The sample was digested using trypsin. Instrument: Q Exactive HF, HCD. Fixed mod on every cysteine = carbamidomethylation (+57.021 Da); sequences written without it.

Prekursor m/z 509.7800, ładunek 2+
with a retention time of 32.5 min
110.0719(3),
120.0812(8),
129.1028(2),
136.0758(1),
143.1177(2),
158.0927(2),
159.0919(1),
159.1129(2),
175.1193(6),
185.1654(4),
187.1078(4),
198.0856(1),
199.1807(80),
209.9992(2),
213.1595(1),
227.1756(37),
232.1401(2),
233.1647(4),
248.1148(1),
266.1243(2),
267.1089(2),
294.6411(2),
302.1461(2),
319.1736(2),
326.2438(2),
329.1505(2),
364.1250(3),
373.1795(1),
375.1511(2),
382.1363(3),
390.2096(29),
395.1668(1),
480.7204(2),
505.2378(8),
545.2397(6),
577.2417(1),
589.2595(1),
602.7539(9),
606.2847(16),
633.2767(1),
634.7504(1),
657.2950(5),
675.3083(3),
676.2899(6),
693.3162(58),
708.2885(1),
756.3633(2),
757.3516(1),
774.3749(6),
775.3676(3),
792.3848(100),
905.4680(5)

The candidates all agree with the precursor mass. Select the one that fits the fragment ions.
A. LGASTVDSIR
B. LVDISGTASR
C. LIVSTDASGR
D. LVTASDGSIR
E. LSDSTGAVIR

LIVSTDASGR, option C.

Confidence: almost certain
Annotated peaks:
* 158.0927 = y1-NH3
* 159.1129 = internal VS-CO
* 175.1193 = y1
* 185.1654 = internal IV-CO
* 187.1078 = internal VS
* 199.1807 = a2
* 213.1595 = internal IV
* 227.1756 = b2
* 232.1401 = y2
* 294.6411 = y6-H2O 2+
* 302.1461 = y3-NH3
* 319.1736 = y3
* 326.2438 = b3
* 373.1795 = y4-NH3
* 375.1511 = internal STDA
* 390.2096 = y4
* 505.2378 = y5
* 589.2595 = y6-NH3
* 606.2847 = y6
* 675.3083 = y7-H2O
* 676.2899 = y7-NH3
* 693.3162 = y7
* 774.3749 = y8-H2O
* 792.3848 = y8
* 905.4680 = y9